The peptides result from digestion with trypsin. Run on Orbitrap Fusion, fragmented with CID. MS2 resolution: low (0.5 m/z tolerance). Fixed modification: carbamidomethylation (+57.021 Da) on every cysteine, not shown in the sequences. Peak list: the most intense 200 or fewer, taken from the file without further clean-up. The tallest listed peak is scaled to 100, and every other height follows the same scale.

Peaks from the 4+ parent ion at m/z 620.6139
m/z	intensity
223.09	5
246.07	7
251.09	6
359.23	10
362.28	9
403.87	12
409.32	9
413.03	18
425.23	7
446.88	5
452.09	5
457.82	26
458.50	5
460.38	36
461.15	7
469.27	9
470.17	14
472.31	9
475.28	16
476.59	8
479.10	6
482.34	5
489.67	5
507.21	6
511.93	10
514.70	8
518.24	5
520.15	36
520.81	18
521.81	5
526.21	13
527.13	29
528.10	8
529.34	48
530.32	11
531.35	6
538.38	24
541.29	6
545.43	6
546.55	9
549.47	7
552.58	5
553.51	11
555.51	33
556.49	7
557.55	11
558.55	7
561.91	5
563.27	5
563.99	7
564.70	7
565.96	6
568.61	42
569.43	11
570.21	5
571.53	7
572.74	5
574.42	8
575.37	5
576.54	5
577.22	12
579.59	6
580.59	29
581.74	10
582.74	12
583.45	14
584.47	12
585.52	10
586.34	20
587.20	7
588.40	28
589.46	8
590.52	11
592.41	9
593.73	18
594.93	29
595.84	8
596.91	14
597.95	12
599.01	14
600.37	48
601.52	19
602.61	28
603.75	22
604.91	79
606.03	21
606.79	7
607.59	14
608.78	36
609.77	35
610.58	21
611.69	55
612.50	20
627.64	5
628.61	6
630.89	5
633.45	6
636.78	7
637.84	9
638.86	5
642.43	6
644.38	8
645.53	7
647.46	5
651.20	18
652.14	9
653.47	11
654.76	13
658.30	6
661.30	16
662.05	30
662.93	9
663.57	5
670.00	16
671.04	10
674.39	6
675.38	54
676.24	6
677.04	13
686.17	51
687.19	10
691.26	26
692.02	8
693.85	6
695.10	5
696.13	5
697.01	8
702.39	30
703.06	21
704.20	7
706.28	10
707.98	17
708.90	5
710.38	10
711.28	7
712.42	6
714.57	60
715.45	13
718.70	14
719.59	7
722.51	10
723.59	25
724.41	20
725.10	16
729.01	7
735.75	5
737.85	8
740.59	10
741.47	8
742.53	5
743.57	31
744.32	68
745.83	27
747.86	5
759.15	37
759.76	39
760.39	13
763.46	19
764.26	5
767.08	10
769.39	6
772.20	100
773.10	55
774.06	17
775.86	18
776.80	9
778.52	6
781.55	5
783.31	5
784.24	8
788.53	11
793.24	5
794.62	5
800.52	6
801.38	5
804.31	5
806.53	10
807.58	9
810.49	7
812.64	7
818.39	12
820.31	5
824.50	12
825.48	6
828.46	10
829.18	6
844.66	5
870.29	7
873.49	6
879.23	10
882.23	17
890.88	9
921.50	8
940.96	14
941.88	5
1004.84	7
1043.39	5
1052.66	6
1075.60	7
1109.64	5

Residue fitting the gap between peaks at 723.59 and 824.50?
The two peaks differ by 100.91; this matches threonine (T), residue mass 101.05.

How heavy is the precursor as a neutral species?
(m/z − 1.00728) × 4 = 2478.426 Da.

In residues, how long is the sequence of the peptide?
A total of 26 residues.

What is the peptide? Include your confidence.
SARPVVITIDGPSGSGKGTVAGLLAR (confidence 0.99)

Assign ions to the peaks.
246.07 is y2; 359.23 is y3; 472.31 is y4; 529.34 is y5; 600.37 is y6; 800.52 is y8; 686.17 is y15^2; 714.57 is y16^2; 772.20 is y17^2; 828.46 is y18^2; 879.23 is y19^2; 723.59 is b7; 824.50 is b8; 1109.64 is b11; 555.51 is b11^2; 592.41 is b6-18; 806.53 is b8-18; 530.32 is y5 M+1; 601.52 is y6 M+1; 825.48 is b8 M+1

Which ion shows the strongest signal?
m/z 772.20, ion y17^2, the last 17 residues (DGPSGSGKGTVAGLLAR), charge 2+.

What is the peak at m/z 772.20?
That's y17^2 at m/z 772.20, in other words the last 17 residues (DGPSGSGKGTVAGLLAR), charge 2+.